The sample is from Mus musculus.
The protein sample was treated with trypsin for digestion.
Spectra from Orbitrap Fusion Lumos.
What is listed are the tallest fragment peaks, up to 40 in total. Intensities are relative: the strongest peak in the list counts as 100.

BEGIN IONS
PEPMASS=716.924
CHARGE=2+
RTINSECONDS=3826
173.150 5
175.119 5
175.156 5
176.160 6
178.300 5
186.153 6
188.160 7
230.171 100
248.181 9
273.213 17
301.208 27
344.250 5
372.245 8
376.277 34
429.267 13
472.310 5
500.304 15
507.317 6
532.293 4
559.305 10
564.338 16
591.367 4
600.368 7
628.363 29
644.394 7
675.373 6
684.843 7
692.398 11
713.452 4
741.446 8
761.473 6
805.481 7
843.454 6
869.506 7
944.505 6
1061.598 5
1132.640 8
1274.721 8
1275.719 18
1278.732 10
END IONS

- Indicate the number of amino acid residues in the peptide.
  The peptide has 10 residues.

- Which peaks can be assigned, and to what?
  whole tag (230.171); a1 (273.213); b1 (301.208); a2 (344.250); b2 (372.245); y1 (376.277); b3 (429.267); a4 (472.310); b4 (500.304); y2 (507.317); y3 (564.338); a5 (600.368); b5 (628.363); y4-NH3 (675.373); y4 (692.398); a6 (713.452); b6 (741.446); y5 (805.481); b7 (869.506); y8 (1061.598); y9 (1132.640)

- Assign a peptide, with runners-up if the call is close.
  {"(+229.16)-AAGAQIQGMK(+229.16)": "almost certain"}
Probable co-eluting peptide: (+229.16)-ASGNLGNTLK(+229.16), charge 2, m/z 716.93; its peaks: b4 (559.305); y5 (761.473); b7 (843.454); b8 (944.505)